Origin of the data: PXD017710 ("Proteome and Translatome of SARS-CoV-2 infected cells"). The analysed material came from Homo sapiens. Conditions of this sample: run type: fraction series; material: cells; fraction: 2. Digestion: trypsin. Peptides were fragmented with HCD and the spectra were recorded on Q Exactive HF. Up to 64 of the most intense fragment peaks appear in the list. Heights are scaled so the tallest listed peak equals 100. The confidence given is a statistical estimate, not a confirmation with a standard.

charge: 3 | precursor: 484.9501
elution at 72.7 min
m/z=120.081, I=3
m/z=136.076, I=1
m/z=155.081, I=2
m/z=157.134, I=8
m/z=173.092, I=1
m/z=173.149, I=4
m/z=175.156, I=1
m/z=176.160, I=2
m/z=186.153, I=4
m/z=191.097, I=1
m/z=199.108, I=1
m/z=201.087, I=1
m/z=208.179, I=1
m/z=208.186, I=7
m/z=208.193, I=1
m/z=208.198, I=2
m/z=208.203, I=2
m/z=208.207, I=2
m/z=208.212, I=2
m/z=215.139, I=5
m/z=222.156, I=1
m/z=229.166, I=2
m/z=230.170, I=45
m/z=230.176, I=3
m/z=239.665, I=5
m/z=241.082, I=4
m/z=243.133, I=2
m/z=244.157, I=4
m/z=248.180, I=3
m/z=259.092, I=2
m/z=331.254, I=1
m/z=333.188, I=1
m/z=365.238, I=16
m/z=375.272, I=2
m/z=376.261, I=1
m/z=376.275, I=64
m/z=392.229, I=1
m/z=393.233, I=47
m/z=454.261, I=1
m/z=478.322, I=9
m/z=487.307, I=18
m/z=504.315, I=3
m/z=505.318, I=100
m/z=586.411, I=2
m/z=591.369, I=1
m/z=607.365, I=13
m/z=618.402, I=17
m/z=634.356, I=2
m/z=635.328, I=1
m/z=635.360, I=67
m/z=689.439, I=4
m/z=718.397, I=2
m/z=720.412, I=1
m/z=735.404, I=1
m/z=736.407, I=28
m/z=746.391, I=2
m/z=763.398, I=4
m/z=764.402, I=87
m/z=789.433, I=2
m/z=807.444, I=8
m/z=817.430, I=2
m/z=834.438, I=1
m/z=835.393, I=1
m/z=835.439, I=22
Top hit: [TMT6plex]-YIEEAIEK[TMT6plex] - 99%
Modified residues: a TMT 6/10/11-plex tag on the N-terminus and a TMT 6/10/11-plex tag on K8; Chemical formula: C61[13C]8H111N11[15N]2O20; Theoretical neutral mass: 1451.8277 Da; Explained intensity: 87%; Bonds covered: 6 of 7; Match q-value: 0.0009; Source protein: Glutamine synthetase (GLUL, P15104); Location: 269-276; Measured neutral mass: 1451.828 Da; Order taken from the database: I2-E3
Fragment assignments:
| m/z | ion |
|---|---|
| 376.275 | y1 |
| 505.318 | y2 |
| 618.402 | y3 |
| 689.439 | y4 |
| 393.233 | b1 |
| 635.360 | b3 |
| 764.402 | b4 |
| 835.439 | b5 |
| 487.307 | y2-H2O |
| 244.157 | y2-H2O++ |
| 746.391 | b4-H2O |
| 817.430 | b5-H2O |
| 365.238 | a1 |
| 478.322 | a2 |
| 607.365 | a3 |
| 736.407 | a4 |
| 807.444 | a5 |
| 173.092 | internal EA-CO |
| 201.087 | internal EA |
| 215.139 | internal IE-CO |
| 241.082 | internal EE-H2O |
| 243.133 | internal IE |
| 259.092 | internal EE |
| 136.076 | imm(Y) |
| 230.170 | whole tag |